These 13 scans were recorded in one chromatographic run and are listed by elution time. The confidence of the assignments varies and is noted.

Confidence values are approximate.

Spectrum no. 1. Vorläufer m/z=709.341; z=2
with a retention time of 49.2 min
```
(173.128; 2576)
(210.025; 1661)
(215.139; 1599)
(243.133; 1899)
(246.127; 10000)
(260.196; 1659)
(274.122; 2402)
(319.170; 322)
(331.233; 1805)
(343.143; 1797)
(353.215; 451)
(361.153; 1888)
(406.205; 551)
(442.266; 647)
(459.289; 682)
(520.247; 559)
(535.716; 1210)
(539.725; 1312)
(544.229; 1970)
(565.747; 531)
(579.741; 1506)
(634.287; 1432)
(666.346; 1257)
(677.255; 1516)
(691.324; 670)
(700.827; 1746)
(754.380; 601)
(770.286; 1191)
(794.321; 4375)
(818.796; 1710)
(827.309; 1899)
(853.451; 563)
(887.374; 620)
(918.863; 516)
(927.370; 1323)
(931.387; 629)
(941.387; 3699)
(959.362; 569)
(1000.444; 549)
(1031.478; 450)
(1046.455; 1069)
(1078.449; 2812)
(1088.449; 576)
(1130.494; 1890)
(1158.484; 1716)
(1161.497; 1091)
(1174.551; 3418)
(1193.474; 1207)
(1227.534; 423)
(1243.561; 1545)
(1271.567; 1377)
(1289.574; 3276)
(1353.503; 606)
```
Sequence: KDGSFEC[Carbamidomethyl]IQAIK plus a sodium ion in place of a proton (+21.982 Da), site not determined
How sure: 90%
Peak assignments: 260.196 [y2] | 331.233 [y3] | 459.289 [y4] | 1174.551 [y10] | 1289.574 [y11] | 544.229 [b9++] | 1158.484 [b10] | 579.741 [b10++] | 1271.567 [b11] | 442.266 [y4-NH3] | 535.716 [b9-NH3++] | 1130.494 [a10] | 700.827 [p-NH3++]

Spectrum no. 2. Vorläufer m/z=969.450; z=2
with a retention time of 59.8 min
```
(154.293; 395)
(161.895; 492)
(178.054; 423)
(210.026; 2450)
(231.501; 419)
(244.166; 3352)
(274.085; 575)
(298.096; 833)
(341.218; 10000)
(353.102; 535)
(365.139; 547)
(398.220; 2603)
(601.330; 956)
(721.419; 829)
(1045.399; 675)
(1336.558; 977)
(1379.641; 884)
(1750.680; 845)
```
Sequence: FLHC[Carbamidomethyl]SETGQFEPYPPK picked at isotope +1
How sure: 90%
Modifications: carbamidomethylation on C4 | Chemical formula: C89H125N21O26S | Calculated monoisotopic mass: 1935.8825 Da | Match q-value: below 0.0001 | Protein: C4b-binding protein alpha chain-like isoform X1 (LOC106612146, A0ABM3FA09)
Peak assignments: 244.166 [y2] | 341.218 [y3] | 601.330 [y5] | 1379.641 [y12] | 398.220 [b3] | 1336.558 [b11] | 298.096 [HC[Carbamidomethyl] internal]

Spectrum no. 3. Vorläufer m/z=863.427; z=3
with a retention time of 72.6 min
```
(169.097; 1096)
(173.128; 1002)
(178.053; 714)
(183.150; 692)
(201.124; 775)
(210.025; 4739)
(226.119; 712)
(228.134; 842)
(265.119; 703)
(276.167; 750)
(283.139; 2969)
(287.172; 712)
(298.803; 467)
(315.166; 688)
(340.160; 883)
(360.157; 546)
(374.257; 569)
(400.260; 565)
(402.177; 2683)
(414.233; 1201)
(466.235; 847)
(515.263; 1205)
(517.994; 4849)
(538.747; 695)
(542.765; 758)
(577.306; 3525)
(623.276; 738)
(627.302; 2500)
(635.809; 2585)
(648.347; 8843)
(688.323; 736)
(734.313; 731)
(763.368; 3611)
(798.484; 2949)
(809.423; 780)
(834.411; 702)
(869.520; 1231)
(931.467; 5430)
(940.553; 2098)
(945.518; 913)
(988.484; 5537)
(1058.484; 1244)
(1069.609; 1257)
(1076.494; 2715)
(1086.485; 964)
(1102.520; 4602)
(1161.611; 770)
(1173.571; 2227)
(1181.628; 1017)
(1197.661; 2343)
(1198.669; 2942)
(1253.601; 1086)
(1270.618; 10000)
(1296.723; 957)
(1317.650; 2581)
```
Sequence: TYHLTTSNTGLGAPANGPADAGPFTR picked at isotope +1
How sure: 99%
Modifications: none | Chemical formula: C112H171N33O38 | Calculated monoisotopic mass: 2586.2463 Da | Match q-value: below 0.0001 | Protein: chitinase (LOC106565309, A0A1S3LA77)
Peak assignments: 276.167 [y2] | 577.306 [y5] | 648.347 [y6] | 763.368 [y7] | 834.411 [y8] | 931.467 [y9] | 466.235 [y9++] | 988.484 [y10] | 1102.520 [y11] | 1173.571 [y12] | 1270.618 [y13] | 635.809 [y13++] | 265.119 [b2] | 402.177 [b3] | 515.263 [b4] | 1076.494 [b10] | 538.747 [b10++] | 1317.650 [b13] | 542.765 [y11-H2O++] | 1253.601 [y13-NH3] | 627.302 [y13-NH3++] | 1058.484 [b10-H2O] | 169.097 [AP internal] | 226.119 [GAP internal] | 228.134 [GLG internal] | 283.139 [PAN internal] | 340.160 [PANG internal]

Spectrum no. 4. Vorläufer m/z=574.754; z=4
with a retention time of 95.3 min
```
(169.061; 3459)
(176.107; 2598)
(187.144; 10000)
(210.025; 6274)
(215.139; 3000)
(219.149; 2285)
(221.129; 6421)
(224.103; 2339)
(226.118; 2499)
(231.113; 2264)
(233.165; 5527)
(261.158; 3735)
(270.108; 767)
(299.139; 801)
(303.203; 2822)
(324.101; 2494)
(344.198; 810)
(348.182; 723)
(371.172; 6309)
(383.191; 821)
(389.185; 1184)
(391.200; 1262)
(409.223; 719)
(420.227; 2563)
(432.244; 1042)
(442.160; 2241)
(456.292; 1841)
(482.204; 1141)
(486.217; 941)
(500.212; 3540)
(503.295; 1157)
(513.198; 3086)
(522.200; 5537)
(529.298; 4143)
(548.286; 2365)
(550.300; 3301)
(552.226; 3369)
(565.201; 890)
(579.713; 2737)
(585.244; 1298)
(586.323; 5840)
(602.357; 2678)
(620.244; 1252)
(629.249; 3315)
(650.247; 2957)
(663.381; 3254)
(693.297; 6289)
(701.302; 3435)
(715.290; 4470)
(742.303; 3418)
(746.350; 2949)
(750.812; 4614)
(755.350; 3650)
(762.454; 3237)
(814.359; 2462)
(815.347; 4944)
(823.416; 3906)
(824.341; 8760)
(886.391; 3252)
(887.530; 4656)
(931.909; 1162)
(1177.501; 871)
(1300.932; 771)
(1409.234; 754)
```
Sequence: EGTFTLFDKVDAGMC[Carbamidomethyl]GPEGVK with a calcium ion in place of two protons (+37.947 Da) (unlocalised)
How sure: 90%
Protein: Hemopexin (hpxa, A0A1S3PQV6)
Peak assignments: 303.203 [y3] | 432.244 [y4] | 529.298 [y5] | 586.323 [y6] | 746.350 [y7] | 579.713 [y11++] | 629.249 [y12++] | 693.297 [y13++] | 750.812 [y14++] | 824.341 [y15++] | 620.244 [y12-H2O++] | 742.303 [y14-NH3++] | 169.061 [b2-H2O] | 270.108 [b3-H2O] | 701.302 [b13-H2O++] | 383.191 [PEGV internal] | 391.200 [FDK internal]

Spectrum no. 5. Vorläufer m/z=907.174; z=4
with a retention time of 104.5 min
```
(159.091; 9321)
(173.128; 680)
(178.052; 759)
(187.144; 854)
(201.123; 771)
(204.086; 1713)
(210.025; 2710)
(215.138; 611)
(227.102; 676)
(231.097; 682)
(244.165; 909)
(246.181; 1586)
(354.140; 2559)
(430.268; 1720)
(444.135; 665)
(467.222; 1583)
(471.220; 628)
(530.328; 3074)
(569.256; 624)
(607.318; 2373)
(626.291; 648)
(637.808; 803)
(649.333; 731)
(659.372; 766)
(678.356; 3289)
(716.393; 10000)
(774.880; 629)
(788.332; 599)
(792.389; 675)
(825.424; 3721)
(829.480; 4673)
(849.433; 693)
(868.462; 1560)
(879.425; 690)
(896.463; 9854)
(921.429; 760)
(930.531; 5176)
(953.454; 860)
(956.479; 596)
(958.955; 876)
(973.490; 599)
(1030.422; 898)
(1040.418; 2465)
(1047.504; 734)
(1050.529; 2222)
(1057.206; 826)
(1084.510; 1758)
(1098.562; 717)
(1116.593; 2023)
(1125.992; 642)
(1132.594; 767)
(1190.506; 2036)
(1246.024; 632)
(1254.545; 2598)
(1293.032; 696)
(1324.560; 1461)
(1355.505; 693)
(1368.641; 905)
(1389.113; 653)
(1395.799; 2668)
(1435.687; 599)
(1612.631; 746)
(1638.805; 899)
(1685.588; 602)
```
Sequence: DGLLAHAFAPGPGTGGDSHFDDDEQWTLGEGQVVK picked at isotope +2
How sure: 90%
Modifications: none | Chemical formula: C159H231N43O55 | Calculated monoisotopic mass: 3622.6601 Da | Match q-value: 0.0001
Peak assignments: 246.181 [y2] | 173.128 [y3++] | 530.328 [y5] | 659.372 [y6] | 716.393 [y7] | 829.480 [y8] | 930.531 [y9] | 1116.593 [y10] | 607.318 [b6] | 678.356 [b7] | 825.424 [b8] | 896.463 [b9] | 1050.529 [b11] | 953.454 [b20++] | 1125.992 [b23++] | 1190.506 [b24++] | 1254.545 [b25++] | 1246.024 [b25-NH3++] | 1389.113 [b27-H2O++] | 868.462 [a9] | 187.144 [TL-CO internal] | 215.138 [TL internal] | 467.222 [PGPGTG internal] | 159.091 [immonium W]

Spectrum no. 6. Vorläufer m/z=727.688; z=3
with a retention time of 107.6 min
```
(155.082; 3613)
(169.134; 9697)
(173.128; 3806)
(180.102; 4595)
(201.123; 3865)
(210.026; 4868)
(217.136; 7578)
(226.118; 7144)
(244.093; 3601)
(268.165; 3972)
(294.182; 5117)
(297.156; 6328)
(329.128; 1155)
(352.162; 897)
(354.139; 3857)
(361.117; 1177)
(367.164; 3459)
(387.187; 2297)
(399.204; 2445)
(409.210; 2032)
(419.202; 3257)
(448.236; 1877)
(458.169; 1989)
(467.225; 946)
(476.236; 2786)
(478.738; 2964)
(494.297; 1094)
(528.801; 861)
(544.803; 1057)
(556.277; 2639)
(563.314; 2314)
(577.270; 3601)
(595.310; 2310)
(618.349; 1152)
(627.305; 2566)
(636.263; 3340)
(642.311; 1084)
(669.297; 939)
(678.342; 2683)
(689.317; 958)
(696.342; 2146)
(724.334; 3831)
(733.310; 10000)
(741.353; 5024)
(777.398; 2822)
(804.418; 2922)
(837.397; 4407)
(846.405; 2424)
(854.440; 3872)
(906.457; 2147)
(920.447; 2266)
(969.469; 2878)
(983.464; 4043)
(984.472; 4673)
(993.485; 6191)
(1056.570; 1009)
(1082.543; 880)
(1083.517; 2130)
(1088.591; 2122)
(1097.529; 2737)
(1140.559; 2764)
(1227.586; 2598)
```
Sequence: IM[Oxidation]PHVNEFVNELNAFDFK picked at isotope +1
How sure: 80%
Other contenders: IMPH[Oxidation]VNEFVNELNAFDFK picked at isotope +1 (10%); IMP[Oxidation]HVNEFVNELNAFDFK picked at isotope +1 (5%)
Positional isomers that this scan does not fully resolve.
Protein: Apolipoprotein B-100 (LOC106571178, A0A1S3M854)
Peak assignments under the best match: 294.182 [y2] | 409.210 [y3] | 556.277 [y4] | 627.305 [y5] | 741.353 [y6] | 854.440 [y7] | 983.464 [y8] | 1097.529 [y9] | 837.397 [b7] | 419.202 [b7++] | 984.472 [b8] | 1083.517 [b9] | 724.334 [y6-NH3] | 577.270 [PHVNE internal]

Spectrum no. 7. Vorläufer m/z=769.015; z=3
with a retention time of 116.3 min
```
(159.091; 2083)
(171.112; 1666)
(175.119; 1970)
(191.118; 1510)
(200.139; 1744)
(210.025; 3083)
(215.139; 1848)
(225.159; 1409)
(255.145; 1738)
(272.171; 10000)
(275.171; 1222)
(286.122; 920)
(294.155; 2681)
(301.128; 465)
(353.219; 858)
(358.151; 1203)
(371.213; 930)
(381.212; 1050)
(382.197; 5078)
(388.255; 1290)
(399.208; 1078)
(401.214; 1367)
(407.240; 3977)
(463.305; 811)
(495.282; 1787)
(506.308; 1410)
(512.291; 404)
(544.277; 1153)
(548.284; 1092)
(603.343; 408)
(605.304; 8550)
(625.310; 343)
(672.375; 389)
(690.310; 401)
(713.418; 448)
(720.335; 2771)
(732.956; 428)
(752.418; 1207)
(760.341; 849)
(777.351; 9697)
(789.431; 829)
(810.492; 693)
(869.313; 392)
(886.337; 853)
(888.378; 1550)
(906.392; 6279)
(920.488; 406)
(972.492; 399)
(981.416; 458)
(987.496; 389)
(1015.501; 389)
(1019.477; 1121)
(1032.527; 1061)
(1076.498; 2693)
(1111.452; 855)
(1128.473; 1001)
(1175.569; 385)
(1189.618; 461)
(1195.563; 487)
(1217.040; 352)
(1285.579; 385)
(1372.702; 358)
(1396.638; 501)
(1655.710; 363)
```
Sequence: AFGYNSDMLEVGIEGN[Deamidated]GFEPR picked at isotope +2
How sure: 90%
Modifications: deamidation on N16 | Chemical formula: C101H147N25O35S | Calculated monoisotopic mass: 2302.0212 Da | Protein: Apolipoprotein B-100 (apoba, A0A1S3SQ44)
Peak assignments: 175.119 [y1] | 272.171 [y2] | 401.214 [y3] | 548.284 [y4] | 605.304 [y5] | 720.335 [y6] | 777.351 [y7] | 906.392 [y8] | 1019.477 [y9] | 1076.498 [y10] | 1175.569 [y11] | 886.337 [b8] | 1128.473 [b10] | 255.145 [y2-NH3] | 888.378 [y8-H2O] | 869.313 [b8-NH3] | 981.416 [b9-H2O] | 191.118 [a2] | 171.112 [GI internal]

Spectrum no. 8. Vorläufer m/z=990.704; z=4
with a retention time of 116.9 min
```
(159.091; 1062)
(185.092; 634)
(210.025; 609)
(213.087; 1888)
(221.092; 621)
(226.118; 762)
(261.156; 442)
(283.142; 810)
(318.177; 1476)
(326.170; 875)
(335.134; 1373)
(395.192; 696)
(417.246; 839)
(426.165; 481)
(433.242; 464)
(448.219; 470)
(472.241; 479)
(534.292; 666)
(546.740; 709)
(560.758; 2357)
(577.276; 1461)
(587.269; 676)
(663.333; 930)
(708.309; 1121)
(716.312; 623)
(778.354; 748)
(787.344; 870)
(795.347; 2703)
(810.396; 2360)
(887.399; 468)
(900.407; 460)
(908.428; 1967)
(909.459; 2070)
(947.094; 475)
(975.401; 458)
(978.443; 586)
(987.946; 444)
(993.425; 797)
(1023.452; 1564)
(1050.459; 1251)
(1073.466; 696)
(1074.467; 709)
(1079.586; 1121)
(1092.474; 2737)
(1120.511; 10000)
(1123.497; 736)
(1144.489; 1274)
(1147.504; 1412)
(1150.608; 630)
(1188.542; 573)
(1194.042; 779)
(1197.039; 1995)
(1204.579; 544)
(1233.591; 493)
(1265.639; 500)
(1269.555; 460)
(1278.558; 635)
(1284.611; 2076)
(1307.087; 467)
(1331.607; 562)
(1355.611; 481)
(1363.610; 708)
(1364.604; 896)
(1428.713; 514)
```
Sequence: VDKEDEAFQESNLMHSIN[Deamidated]GFVYGNLPDLSMC[Carbamidomethyl]VGNK picked at isotope +1
How sure: 65%
Other contenders: VDKEDEAFQESN[Deamidated]LMHSINGFVYGNLPDLSMC[Carbamidomethyl]VGNK picked at isotope +1 (15%)
Peak assignments under the best match: 261.156 [y2] | 318.177 [y3] | 417.246 [y4] | 577.276 [y5] | 708.309 [y6] | 795.347 [y7] | 908.428 [y8] | 1023.452 [y9] | 1120.511 [y10] | 560.758 [y10++] | 1233.591 [y11] | 472.241 [b4] | 587.269 [b5] | 716.312 [b6] | 787.344 [b7] | 1278.558 [b11] | 887.399 [b15++] | 1073.466 [b19++] | 1363.610 [b24++] | 947.094 [b25+++] | 326.170 [b3-NH3] | 978.443 [b17-H2O++] | 1269.555 [b22-NH3++] | 185.092 [PD-CO internal] | 213.087 [PD internal] | 221.092 [YG internal] | 335.134 [YGN internal] | 448.219 [YGNL internal]

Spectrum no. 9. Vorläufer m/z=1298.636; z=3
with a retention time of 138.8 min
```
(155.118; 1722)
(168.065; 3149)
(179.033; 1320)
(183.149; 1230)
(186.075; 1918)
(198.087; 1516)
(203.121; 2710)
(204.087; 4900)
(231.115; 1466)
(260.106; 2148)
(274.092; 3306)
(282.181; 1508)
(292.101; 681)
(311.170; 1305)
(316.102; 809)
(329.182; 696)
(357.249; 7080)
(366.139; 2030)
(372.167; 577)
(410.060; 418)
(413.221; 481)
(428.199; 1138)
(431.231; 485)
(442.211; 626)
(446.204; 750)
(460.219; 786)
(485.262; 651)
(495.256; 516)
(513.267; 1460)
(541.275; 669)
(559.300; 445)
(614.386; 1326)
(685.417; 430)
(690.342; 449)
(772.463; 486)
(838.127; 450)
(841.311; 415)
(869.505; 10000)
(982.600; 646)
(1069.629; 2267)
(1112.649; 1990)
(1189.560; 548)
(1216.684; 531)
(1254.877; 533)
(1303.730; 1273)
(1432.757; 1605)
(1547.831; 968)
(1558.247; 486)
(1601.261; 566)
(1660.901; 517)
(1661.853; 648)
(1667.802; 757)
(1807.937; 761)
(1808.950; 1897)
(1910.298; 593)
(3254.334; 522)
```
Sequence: VMQSLMSSTDNELYAHYIFLDESFSLPSASGLPLK picked at isotope +3
How sure: 80%
Other contenders: VMQSLMSSTDN[Deamidated]ELYAHYIFLDESFSLPSASGLPLK picked at isotope +2 (10%)
The extra dalton could be deamidation or an isotope peak.
Protein: Apolipoprotein B-100 (apoba, A0A1S3SQ44)
Peak assignments under the best match: 357.249 [y3] | 614.386 [y6] | 685.417 [y7] | 772.463 [y8] | 869.505 [y9] | 982.600 [y10] | 1069.629 [y11] | 1216.684 [y12] | 1303.730 [y13] | 1432.757 [y14] | 1660.901 [y16] | 1807.937 [y17] | 1601.261 [y29++] | 231.115 [b2] | 446.204 [b4] | 559.300 [b5] | 690.342 [b6] | 428.199 [b4-H2O] | 541.275 [b5-H2O] | 203.121 [a2] | 260.106 [MQ internal] | 311.170 [QSL-H2O internal] | 329.182 [QSL internal] | 372.167 [YAH internal] | 460.219 [MQSL internal] | 513.267 [PSASGL internal] | 1808.950 [y17 iso1]

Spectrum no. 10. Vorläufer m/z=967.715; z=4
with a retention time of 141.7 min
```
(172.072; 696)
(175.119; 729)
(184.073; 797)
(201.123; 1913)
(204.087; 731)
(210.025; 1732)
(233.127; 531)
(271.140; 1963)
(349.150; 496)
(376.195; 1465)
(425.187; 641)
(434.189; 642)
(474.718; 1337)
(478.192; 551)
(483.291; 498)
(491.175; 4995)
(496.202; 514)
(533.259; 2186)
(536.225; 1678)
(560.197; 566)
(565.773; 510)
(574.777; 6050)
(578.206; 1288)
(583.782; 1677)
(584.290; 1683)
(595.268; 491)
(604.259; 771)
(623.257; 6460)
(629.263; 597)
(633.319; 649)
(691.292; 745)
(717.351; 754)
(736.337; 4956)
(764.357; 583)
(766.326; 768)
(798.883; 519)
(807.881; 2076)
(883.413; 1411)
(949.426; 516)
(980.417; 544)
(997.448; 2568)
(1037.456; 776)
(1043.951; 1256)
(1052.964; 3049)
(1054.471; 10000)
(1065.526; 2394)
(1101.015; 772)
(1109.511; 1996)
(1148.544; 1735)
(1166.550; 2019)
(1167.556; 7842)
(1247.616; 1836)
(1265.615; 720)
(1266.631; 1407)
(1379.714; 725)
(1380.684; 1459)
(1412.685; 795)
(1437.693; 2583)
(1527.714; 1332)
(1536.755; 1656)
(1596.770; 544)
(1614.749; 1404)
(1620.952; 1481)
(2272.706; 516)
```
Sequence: TDQHFHTVVTVFDSPYDDIIVGNVLGNFLSC[Carbamidomethyl]SGGR picked at isotope +1
How sure: 99%
Modifications: carbamidomethylation on C31 | Chemical formula: C171H256N46O55S | Calculated monoisotopic mass: 3865.8370 Da | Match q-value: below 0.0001 | Protein: Uncharacterized protein (LOC106570873, A0ABM3CXL7)
Peak assignments: 175.119 [y1] | 376.195 [y4] | 536.225 [y5] | 623.257 [y6] | 736.337 [y7] | 883.413 [y8] | 997.448 [y9] | 1054.471 [y10] | 1167.556 [y11] | 584.290 [y11++] | 1266.631 [y12] | 1380.684 [y13] | 1437.693 [y14] | 1536.755 [y15] | 629.263 [b5] | 766.326 [b6] | 434.189 [b7++] | 1065.526 [b9] | 533.259 [b9++] | 1166.550 [b10] | 583.782 [b10++] | 1265.615 [b11] | 633.319 [b11++] | 1412.685 [b12] | 1527.714 [b13] | 764.357 [b13++] | 1614.749 [b14] | 807.881 [b14++] | 1052.964 [b18++] | 1109.511 [b19++] | 980.417 [y9-NH3] | 1037.456 [y10-NH3] | 425.187 [b7-H2O++] | 949.426 [b8-NH3] | 474.718 [b8-H2O++] | 1148.544 [b10-H2O] | 574.777 [b10-H2O++] | 1247.616 [b11-H2O] | 1596.770 [b14-H2O] | 798.883 [b14-H2O++] | 1043.951 [b18-H2O++] | 1101.015 [b19-NH3++] | 172.072 [GN internal] | 201.123 [TV internal] | 271.140 [VGN internal] | 491.175 [PYDD internal] | 604.259 [PYDDI internal]

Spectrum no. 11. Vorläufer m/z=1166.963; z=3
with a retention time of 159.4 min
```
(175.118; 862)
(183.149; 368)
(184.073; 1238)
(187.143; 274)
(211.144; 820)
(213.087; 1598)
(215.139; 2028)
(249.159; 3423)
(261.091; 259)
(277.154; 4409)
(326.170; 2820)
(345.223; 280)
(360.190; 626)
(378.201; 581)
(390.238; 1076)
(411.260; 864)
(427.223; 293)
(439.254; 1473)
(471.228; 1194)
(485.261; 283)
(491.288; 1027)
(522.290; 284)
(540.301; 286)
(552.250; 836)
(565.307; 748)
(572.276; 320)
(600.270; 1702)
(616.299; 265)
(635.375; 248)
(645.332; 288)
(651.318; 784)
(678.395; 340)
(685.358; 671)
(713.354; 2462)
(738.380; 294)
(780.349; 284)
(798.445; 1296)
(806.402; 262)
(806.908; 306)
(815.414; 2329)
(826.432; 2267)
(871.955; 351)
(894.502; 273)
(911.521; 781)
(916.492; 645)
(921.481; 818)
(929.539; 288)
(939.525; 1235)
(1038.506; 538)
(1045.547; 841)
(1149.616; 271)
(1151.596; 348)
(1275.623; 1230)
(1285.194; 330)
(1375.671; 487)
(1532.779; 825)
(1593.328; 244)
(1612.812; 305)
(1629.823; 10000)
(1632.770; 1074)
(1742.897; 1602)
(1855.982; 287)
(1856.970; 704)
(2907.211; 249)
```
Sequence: LYLTPDLLPLMEELLLPGTVTEETHIQVYR picked at isotope +2
How sure: 99%
Modifications: none | Chemical formula: C161H258N36O48S | Calculated monoisotopic mass: 3495.8575 Da | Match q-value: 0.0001 | Protein: A disintegrin and metalloproteinase with thrombospondin motifs 13 (adamts13, A0A1S3NJZ7)
Peak assignments: 175.118 [y1] | 565.307 [y4] | 678.395 [y5] | 916.492 [y7] | 1045.547 [y8] | 1275.623 [y10] | 738.380 [y12++] | 1532.779 [y13] | 1629.823 [y14] | 815.414 [y14++] | 1742.897 [y15] | 871.955 [y15++] | 1855.982 [y16] | 277.154 [b2] | 390.238 [b3] | 491.288 [b4] | 929.539 [b8] | 1612.812 [y14-NH3] | 806.402 [y14-H2O++] | 806.908 [y14-NH3++] | 685.358 [b6-H2O] | 798.445 [b7-H2O] | 911.521 [b8-H2O] | 249.159 [a2] | 183.149 [LP-CO internal] | 187.143 [LT-CO internal] | 211.144 [LP internal] | 213.087 [PD internal] | 215.139 [LT internal] | 261.091 [ME internal] | 326.170 [PDL internal] | 360.190 [YLT-H2O internal] | 378.201 [YLT internal] | 439.254 [PDLL internal] | 471.228 [PLME internal] | 485.261 [EELL internal] | 600.270 [PLMEE internal] | 713.354 [PLMEEL internal]

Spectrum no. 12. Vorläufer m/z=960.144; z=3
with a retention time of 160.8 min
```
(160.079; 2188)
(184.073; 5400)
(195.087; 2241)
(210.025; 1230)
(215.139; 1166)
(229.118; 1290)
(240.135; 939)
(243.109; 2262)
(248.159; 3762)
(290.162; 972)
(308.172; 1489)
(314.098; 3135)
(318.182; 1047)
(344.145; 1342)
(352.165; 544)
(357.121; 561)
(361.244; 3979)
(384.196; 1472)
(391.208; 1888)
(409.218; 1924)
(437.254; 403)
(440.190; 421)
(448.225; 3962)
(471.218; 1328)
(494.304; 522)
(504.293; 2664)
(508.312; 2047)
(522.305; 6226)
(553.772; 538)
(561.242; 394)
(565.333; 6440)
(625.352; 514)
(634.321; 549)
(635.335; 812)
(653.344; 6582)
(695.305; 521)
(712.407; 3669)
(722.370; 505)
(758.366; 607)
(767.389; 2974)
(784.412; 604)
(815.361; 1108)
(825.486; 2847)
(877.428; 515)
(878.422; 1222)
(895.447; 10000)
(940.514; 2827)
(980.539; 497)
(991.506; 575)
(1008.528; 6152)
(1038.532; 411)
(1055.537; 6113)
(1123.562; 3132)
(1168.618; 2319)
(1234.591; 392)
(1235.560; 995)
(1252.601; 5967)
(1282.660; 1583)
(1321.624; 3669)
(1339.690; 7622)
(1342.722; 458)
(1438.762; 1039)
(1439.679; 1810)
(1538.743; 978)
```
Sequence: HGITIMNQIDDC[Carbamidomethyl]VGH[Oxidation]LDDLFGFLTK picked at isotope +3
How sure: 90%
Modifications: carbamidomethylation on C12 and oxidation on H15 | Chemical formula: C126H195N33O40S2 | Calculated monoisotopic mass: 2874.3681 Da | Protein: Hemoglobin subunit alpha-4 (HBA4, C0H789)
Peak assignments: 248.159 [y2] | 361.244 [y3] | 508.312 [y4] | 565.333 [y5] | 712.407 [y6] | 825.486 [y7] | 940.514 [y8] | 1055.537 [y9] | 1168.618 [y10] | 195.087 [b2] | 308.172 [b3] | 409.218 [b4] | 522.305 [b5] | 653.344 [b6] | 767.389 [b7] | 384.196 [b7++] | 895.447 [b8] | 448.225 [b8++] | 1008.528 [b9] | 1123.562 [b10] | 290.162 [b3-H2O] | 391.208 [b4-H2O] | 504.293 [b5-H2O] | 635.335 [b6-H2O] | 877.428 [b8-H2O] | 878.422 [b8-NH3] | 991.506 [b9-NH3] | 553.772 [b10-NH3++] | 494.304 [a5] | 625.352 [a6] | 980.539 [a9] | 215.139 [IT internal] | 229.118 [ID internal] | 243.109 [NQ internal] | 318.182 [LFG internal] | 344.145 [IDD internal] | 352.165 [FGF internal] | 471.218 [NQID internal]

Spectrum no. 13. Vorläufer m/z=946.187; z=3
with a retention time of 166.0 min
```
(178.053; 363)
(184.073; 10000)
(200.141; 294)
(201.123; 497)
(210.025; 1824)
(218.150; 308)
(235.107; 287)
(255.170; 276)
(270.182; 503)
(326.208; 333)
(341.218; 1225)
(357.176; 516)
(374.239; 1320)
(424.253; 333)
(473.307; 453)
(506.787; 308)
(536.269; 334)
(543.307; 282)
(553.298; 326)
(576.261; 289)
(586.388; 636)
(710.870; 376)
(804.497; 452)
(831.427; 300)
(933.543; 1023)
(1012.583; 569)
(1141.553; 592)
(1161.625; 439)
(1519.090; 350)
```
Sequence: QDLITLTQVYAVSLEDLEAFLVNLK picked at isotope +1
How sure: 90%
Modifications: none | Chemical formula: C130H211N29O41 | Calculated monoisotopic mass: 2834.5317 Da | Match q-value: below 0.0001 | Protein: Apolipoprotein B-100 isoform X1 (apobb.1, A0A1S3M8X5)
Peak assignments: 374.239 [y3] | 473.307 [y4] | 586.388 [y5] | 804.497 [y7] | 933.543 [y8] | 357.176 [b3] | 553.298 [b5-H2O]

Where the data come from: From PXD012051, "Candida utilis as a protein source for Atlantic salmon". The sample was obtained from Salmo salar. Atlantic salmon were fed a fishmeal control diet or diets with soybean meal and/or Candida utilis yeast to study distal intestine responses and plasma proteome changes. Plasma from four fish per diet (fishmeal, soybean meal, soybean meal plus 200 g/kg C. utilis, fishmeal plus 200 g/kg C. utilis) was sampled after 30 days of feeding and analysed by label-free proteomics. Plasma diluted to 40 µg protein, in-solution trypsin digestion, ZipTip C18 cleanup; nanoLC on 50 cm Acclaim PepMap C18 coupled to Q Exactive, DDA top-10 HCD, label-free MS1 quantification with MaxQuant. Sample details: material: blood plasma. Enzymatic digestion was performed using trypsin. Measurements were performed with Q Exactive as the instrument.